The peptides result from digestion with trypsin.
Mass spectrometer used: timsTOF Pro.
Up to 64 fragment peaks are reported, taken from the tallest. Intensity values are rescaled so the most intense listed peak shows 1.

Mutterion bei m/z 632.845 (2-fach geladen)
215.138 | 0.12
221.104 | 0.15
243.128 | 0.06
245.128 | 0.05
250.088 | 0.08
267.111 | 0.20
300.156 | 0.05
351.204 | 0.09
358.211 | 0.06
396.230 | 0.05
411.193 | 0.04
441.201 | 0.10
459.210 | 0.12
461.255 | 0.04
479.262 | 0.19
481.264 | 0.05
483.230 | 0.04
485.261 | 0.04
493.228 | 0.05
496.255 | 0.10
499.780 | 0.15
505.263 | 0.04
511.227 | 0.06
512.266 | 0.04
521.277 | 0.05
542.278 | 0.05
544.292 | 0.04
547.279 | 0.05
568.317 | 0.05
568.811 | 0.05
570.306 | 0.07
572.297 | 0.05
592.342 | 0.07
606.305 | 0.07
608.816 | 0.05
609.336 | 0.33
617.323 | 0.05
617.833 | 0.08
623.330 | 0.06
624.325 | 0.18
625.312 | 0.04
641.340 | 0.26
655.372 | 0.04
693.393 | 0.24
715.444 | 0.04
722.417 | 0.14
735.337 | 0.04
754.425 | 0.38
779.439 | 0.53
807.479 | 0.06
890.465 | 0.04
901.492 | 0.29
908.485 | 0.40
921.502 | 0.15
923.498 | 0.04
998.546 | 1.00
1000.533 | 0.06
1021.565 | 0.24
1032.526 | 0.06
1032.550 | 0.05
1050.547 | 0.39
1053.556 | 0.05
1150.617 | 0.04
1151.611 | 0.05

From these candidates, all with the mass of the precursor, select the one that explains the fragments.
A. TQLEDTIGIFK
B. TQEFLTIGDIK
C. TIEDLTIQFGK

Choice C (TIEDLTIQFGK). Matching the b and y ions to the spectrum gives 0 for A, 1 for B and 10 for C.

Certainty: 99%
What each peak is:
215.138  b2
351.204  y3
441.201  b4-H2O
459.210  b4
461.255  y8++
479.262  y4
572.297  b5
592.342  y5
624.325  p-NH3++
693.393  y6
921.502  y8
1032.526  y9-H2O
1050.547  y9
Apparently also in the isolation window: IEIEGIIYASR/2 at m/z 632.34, with b4 485.261, y4 496.255, y5 609.336, y6 722.417, y7 779.439, y8 908.485, y9 1021.565, y10 1150.617